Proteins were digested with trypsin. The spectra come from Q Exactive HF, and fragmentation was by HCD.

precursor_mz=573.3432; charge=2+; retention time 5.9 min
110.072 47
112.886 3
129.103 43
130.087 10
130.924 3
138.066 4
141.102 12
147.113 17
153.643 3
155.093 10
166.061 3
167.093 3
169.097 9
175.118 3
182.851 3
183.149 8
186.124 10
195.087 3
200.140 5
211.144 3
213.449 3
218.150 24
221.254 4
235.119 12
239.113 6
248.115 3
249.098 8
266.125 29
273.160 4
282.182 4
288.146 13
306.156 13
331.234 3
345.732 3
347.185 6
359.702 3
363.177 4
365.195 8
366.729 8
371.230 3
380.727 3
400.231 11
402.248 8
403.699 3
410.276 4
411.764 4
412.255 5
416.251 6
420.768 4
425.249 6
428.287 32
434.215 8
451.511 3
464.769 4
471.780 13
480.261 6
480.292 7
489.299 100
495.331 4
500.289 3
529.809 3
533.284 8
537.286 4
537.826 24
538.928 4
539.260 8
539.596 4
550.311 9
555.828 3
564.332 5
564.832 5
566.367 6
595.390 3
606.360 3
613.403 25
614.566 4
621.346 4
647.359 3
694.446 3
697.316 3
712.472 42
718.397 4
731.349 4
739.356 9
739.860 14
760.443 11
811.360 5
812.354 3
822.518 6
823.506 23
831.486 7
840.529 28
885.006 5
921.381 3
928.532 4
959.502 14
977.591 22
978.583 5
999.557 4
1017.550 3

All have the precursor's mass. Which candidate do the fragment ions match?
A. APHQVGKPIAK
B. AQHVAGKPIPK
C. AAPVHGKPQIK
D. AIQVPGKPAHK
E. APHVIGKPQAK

A, which is APHQVGKPIAK.

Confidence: 99%
Assignments: 110.072 (imm. H); 129.103 (y1-H2O); 130.087 (y1-NH3); 141.102 (a2); 147.113 (y1); 169.097 (b2); 183.149 (internal PI-CO); 186.124 (internal GK); 200.140 (y2-H2O); 211.144 (internal PI); 218.150 (y2); 235.119 (internal PH); 266.125 (internal HQ); 282.182 (internal PIA); 288.146 (b3-H2O); 306.156 (b3); 331.234 (y3); 359.702 (b7++); 363.177 (internal PHQ); 365.195 (internal HQV); 410.276 (y4-H2O); 412.255 (y8-NH3++); 420.768 (y8++); 428.287 (y4); 434.215 (b4); 464.769 (b9++); 489.299 (y9++); 500.289 (b10++); 533.284 (b5); 537.826 (y10++); 564.332 (parent-H2O++); 564.832 (parent-NH3++); 613.403 (y6); 647.359 (internal PHQVGK); 712.472 (y7); 718.397 (b7); 823.506 (y8-NH3); 840.529 (y8); 928.532 (b9); 977.591 (y9)